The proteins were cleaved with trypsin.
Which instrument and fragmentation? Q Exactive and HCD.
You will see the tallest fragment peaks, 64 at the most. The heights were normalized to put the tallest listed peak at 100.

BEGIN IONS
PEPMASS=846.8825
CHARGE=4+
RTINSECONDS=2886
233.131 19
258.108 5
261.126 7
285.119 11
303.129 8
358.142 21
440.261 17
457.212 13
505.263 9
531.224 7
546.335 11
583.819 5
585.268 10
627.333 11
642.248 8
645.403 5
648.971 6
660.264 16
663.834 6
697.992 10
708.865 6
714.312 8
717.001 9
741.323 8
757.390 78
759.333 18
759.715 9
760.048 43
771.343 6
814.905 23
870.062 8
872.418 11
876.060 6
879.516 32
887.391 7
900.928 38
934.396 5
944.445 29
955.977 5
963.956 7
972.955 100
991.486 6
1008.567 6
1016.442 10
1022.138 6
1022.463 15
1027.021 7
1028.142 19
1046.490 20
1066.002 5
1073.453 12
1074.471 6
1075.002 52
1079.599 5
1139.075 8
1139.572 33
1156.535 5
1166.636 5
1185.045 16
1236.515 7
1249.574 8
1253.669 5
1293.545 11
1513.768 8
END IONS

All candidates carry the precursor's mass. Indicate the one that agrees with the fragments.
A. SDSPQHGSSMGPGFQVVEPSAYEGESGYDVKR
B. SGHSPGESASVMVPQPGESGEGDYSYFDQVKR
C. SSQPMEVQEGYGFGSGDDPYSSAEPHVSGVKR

Option C: SSQPMEVQEGYGFGSGDDPYSSAEPHVSGVKR. The b and y ion matches total 0 for A, 0 for B and 38 for C.

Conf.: 0.99
Fragment ions:
546.335,y5
645.403,y6
879.516,y8
440.261,y8^2
1008.567,y9
1079.599,y10
1166.636,y11
583.819,y11^2
1253.669,y12
627.333,y12^2
708.865,y13^2
1513.768,y14
757.390,y14^2
505.263,y14^3
814.905,y15^2
872.418,y16^2
900.928,y17^2
944.445,y18^2
972.955,y19^2
648.971,y19^3
1046.490,y20^2
697.992,y20^3
1075.002,y21^2
717.001,y21^3
1156.535,y22^2
1185.045,y23^2
1249.574,y24^2
876.060,y25^3
1028.142,y29^3
303.129,b3
531.224,b5
660.264,b6
759.333,b7
887.391,b8
1016.442,b9
1073.453,b10
1236.515,b11
1293.545,b12
963.956,y19-H2O^2
1066.002,y21-H2O^2
285.119,b3-H2O
642.248,b6-H2O
741.323,b7-H2O
258.108,internal QE
261.126,internal PY
358.142,internal PME
457.212,internal PMEV
585.268,internal PMEVQ
714.312,internal PMEVQE